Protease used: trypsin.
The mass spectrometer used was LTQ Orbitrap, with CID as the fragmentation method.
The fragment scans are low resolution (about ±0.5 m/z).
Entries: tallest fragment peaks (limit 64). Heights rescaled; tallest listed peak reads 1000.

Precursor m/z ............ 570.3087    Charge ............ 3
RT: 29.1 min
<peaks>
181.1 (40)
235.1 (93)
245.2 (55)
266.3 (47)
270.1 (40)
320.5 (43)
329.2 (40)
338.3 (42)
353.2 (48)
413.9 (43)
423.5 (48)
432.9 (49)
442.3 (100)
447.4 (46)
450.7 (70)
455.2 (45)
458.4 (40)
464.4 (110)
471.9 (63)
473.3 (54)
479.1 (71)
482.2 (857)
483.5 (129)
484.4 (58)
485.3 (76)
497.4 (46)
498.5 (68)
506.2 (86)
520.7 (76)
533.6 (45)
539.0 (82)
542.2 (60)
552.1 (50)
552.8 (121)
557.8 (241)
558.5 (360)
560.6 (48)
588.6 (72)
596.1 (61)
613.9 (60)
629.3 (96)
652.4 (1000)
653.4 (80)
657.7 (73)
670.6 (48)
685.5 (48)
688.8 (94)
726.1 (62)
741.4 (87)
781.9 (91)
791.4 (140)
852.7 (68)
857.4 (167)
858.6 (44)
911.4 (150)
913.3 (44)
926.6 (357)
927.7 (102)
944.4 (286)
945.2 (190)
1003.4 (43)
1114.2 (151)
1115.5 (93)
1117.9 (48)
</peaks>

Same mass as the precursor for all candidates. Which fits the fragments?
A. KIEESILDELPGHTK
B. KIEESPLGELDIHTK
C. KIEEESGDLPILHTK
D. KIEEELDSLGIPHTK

The answer is D. Totals of matched b and y ions: 7 for A, 4 for B, 5 for C and 12 for D.

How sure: 0.99
Matched peaks: b3-H2O = 353.2, y4 = 482.2, b10^2+ = 557.8, b5 = 629.3, y6 = 652.4, y6 iso1 = 653.4, b14^2+ or y14-H2O^2+ = 781.9, y14^2+ = 791.4, b7 = 857.4, b7 iso1 = 858.6, b8 = 944.4